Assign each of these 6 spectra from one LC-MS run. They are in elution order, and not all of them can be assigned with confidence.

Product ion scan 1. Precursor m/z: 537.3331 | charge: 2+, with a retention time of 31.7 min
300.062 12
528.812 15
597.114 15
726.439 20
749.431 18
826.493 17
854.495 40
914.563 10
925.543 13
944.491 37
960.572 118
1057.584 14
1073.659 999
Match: FVRRLAQAL (0.60); or something unlisted (0.40)
Fragment assignments: 528.812 precursor-NH3²⁺, 726.439 b6-NH3, 854.495 b7-NH3, 925.543 b8-NH3, 1073.659 precursor

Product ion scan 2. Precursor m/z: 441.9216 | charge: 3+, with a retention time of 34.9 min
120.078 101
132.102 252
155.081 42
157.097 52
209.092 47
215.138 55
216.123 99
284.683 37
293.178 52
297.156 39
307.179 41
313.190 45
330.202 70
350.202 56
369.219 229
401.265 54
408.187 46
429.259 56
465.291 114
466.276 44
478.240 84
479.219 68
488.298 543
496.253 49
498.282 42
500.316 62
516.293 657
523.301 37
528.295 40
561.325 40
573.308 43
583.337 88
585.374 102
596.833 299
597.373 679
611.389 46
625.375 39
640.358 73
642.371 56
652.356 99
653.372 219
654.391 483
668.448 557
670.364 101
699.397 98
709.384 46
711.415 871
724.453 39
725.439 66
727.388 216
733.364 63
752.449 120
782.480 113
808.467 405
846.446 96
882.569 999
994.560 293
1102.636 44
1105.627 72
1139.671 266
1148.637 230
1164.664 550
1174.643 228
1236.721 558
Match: unassigned

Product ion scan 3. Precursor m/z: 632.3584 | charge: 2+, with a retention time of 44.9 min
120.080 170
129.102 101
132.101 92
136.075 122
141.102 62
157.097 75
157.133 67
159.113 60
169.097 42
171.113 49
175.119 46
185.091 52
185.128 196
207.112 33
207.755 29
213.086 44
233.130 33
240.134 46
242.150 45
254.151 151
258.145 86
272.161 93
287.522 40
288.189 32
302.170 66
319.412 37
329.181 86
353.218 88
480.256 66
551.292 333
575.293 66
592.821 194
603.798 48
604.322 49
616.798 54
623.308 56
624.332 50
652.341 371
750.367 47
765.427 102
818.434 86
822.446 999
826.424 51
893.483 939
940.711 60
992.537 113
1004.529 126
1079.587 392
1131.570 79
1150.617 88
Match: IASVAGLTAAAYR (0.99)
PTMs: none; Matched intensity: 70%; Cleavages seen: 10 of 12; Taxon: Homo sapiens
Fragment assignments: 136.075 imm(Y), 157.133 a2, 171.113 internal VA, 175.119 y1, 185.128 b2, 240.134 internal ASV-H2O, 242.150 internal AGL, 254.151 b3-H2O, 258.145 internal ASV, 272.161 b3, 329.181 internal ASVA, 353.218 b4-H2O, 480.256 y4, 551.292 y5, 652.341 y6, 765.427 y7, 822.446 y8, 893.483 y9, 992.537 y10, 1079.587 y11, 1150.617 y12

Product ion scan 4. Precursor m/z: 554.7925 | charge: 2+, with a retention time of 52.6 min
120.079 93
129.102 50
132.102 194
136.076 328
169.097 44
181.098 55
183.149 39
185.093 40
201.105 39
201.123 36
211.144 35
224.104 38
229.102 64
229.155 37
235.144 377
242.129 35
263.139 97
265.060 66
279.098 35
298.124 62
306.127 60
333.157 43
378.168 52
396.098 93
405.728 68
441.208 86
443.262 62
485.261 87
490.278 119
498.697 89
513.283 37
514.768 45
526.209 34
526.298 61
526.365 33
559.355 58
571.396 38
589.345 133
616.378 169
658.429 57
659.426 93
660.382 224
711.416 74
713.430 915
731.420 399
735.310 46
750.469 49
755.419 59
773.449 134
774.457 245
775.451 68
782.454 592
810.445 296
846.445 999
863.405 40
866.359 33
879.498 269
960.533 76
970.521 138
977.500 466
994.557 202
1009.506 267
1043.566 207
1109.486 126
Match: no peptide assigned

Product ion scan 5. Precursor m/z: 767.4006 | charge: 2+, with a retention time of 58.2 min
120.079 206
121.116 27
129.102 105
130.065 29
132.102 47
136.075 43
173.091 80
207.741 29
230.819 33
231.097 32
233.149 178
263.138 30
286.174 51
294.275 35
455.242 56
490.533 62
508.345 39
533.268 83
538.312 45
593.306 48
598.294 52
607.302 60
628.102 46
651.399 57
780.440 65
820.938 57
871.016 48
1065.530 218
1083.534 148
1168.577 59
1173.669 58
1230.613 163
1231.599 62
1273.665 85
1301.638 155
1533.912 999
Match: NPRGLLEESSFATL (0.99)
PTMs: none; Matched intensity: 45%; Cleavages seen: 8 of 13; Taxon: Homo sapiens
Fragment assignments: 120.079 imm(F), 132.102 y1, 173.091 internal AT, 233.149 y2, 286.174 y3-H2O, 455.242 b8²⁺, 533.268 b10-H2O²⁺, 538.312 b5, 607.302 y6-H2O, 651.399 b6, 780.440 b7, 1065.530 b10-H2O, 1083.534 b10, 1230.613 b11, 1301.638 b12

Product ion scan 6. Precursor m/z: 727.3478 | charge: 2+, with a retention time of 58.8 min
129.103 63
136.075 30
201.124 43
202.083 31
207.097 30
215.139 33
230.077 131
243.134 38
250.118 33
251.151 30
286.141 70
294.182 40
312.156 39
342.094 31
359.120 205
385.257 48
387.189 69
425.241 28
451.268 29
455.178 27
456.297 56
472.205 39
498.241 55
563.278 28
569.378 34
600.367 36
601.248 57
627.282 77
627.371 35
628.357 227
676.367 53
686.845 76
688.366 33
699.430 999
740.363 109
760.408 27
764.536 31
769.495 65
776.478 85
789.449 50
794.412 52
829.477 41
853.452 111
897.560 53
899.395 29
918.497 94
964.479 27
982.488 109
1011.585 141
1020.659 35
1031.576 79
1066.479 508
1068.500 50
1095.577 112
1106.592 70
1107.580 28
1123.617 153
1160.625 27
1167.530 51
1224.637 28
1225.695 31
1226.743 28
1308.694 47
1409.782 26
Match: NDELEIIEGM[Oxidation]KF (0.99)
PTMs: oxidation on M10; Matched intensity: 28%; Cleavages seen: 8 of 11; Taxon: Homo sapiens
Fragment assignments: 202.083 a2, 230.077 b2, 294.182 y2, 342.094 b3-NH3, 359.120 b3, 455.178 b4-NH3, 472.205 b4, 498.241 y4, 601.248 b5, 627.282 y5, 676.367 y6-CH4SO, 740.363 y6, 789.449 y7-CH4SO, 853.452 y7, 918.497 y8-CH4SO, 964.479 y8-H2O, 982.488 y8, 1031.576 y9-CH4SO, 1095.577 y9, 1160.625 y10-CH4SO

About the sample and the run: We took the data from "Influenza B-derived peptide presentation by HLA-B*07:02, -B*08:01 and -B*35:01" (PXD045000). Source species: Homo sapiens. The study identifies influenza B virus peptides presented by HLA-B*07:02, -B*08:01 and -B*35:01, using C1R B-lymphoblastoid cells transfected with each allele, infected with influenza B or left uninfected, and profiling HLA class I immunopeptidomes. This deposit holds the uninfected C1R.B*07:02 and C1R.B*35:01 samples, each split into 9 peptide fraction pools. Conditions of this sample: strain: C1R.B*07:02; material: B-lymphoblastoid cells; genotype: transfected with HLA-B*07:02; treatment: uninfected; extract: HLA class I peptides immunopurified with W6/32 antibody; fraction: pool 7. Sample preparation did not include digestion with a protease. Instrument for these spectra: Q Exactive.